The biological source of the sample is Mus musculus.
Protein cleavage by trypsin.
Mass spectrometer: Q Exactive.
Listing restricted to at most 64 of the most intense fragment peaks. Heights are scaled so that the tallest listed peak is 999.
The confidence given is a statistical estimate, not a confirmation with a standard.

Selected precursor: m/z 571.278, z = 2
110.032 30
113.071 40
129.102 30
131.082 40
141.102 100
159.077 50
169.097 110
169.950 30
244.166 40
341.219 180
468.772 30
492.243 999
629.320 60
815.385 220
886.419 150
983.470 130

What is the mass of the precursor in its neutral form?
1140.541 Da, where the mass equals 2 times (m/z − 1.00728).

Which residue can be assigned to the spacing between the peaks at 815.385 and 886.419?
Gap of 71.034 observed, consistent with residue mass 71.037 for alanine (A).

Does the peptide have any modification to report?
Negative.

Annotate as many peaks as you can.
mz,ion
129.102,y(1)-H2O
131.082,a(2)
141.102,internal PA-CO
159.077,b(2)
169.097,internal PA
244.166,y(2)
341.219,y(3)
492.243,y(11)(2+)
629.320,y(7)
815.385,y(9)
886.419,y(10)
983.470,y(11)

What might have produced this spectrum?
1. GTPAGEGSGSPPK	99%